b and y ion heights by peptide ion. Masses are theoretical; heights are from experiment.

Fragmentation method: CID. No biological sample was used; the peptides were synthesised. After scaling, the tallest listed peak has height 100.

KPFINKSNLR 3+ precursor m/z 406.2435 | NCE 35
175.1190   3 y(1)
226.1550   7 b(2)
245.1426   7 y(4) 2+
288.2030   3 y(2)
300.6788   1 b(5) 2+
309.1901   2 y(5) 2+
364.7263   1 b(6) 2+
366.2116   3 y(6) 2+
373.2234   1 b(3)
402.2459   3 y(3)
422.7536   4 y(7) 2+
486.3075   4 b(4)
489.2780   23 y(4)
496.2878   13 y(8) 2+
544.8142   100 y(9) 2+
600.3504   4 b(5)
617.3729   3 y(5)
728.4454   3 b(6)
731.4158   3 y(6)
844.4999   2 y(7)

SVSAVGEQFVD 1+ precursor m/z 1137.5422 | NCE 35
444.2453   6 b(5)
508.2402   5 y(4)
630.3093   11 b(7)
637.2828   3 y(5)
694.3043   14 y(6)
758.3679   23 b(8)
793.3727   23 y(7)
864.4098   17 y(8)
905.4363   89 b(9)
951.4418   37 y(9)
1004.5048   100 b(10)
1050.5103   3 y(10)

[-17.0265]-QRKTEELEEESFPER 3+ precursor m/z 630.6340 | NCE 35
198.6213   4 b(3) 2+
201.1108   46 y(3) 2+
249.1452   2 b(4) 2+
268.1404   7 b(2)
274.6450   3 y(4) 2+
304.1616   5 y(2)
313.6665   6 b(5) 2+
378.1878   11 b(6) 2+
382.6823   2 y(6) 2+
396.2354   3 b(3)
401.2143   100 y(3)
434.7298   21 b(7) 2+
447.2036   7 y(7) 2+
497.2831   7 b(4)
499.2511   33 b(8) 2+
511.7249   4 y(8) 2+
548.2827   56 y(4)
563.7724   42 b(9) 2+
568.2669   4 y(9) 2+
626.3256   1 b(5)
635.3148   29 y(5)
671.8097   21 b(11) 2+
697.3095   1 y(11) 2+
745.3439   24 b(12) 2+
747.8334   4 y(12) 2+
755.3682   25 b(6)
764.3574   71 y(6)
811.8809   3 y(13) 2+
858.3916   11 b(14) 2+
868.4523   28 b(7)
889.9314   4 y(14) 2+
893.4000   66 y(7)
997.4949   23 b(8)
1022.4425   31 y(8)
1126.5375   5 b(9)
1135.5266   3 y(9)
1255.5801   1 b(10)
1342.6121   1 b(11)

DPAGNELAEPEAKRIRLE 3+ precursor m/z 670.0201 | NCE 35
213.0870   2 b(2)
265.6685   4 y(4) 2+
284.1241   6 b(3)
341.1456   3 b(4)
443.2851   3 y(7) 2+
455.1885   4 b(5)
556.3328   20 y(9) 2+
584.2311   8 b(6)
620.8541   10 y(10) 2+
656.3726   24 y(11) 2+
697.3151   5 b(7)
712.9146   51 y(12) 2+
768.3522   9 b(8)
777.4359   32 y(13) 2+
834.4574   36 y(14) 2+
862.9681   100 y(15) 2+
897.3948   3 b(9)
898.4867   38 y(16) 2+

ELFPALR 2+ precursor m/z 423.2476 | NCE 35
175.1190   15 y(1)
228.6501   25 y(4) 2+
243.1339   8 b(2)
288.2030   8 y(2)
302.1843   20 y(5) 2+
359.2401   10 y(3)
390.2024   8 b(3)
456.2929   100 y(4)
603.3613   18 y(5)

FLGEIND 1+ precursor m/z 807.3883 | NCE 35
248.0877   6 y(2)
261.1598   13 b(2)
318.1812   7 b(3)
361.1718   19 y(3)
447.2238   74 b(4)
490.2144   5 y(4)
547.2358   26 y(5)
560.3079   100 b(5)
660.3199   4 y(6)
674.3508   51 b(6)

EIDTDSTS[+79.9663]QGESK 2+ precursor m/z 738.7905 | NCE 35
234.1448   34 y(2)
243.1339   7 b(2)
358.1609   3 b(3)
363.1874   14 y(3)
420.2089   43 y(4)
459.2086   12 b(4)
509.6899   7 y(9) 2+
548.2675   23 y(5)
560.2137   51 y(10) 2+
574.2355   32 b(5)
617.7272   57 y(11) 2+
661.2675   16 b(6)
674.2692   27 y(12) 2+
715.2658   90 y(6)
762.3152   12 b(7)
816.3135   34 y(7)
903.3455   100 y(8)
929.3135   3 b(8)
1018.3725   70 y(9)
1057.3722   4 b(9)
1114.3936   5 b(10)
1119.4202   39 y(10)
1234.4471   58 y(11)
1243.4362   20 b(11)
1330.4683   7 b(12)
1347.5311   1 y(12)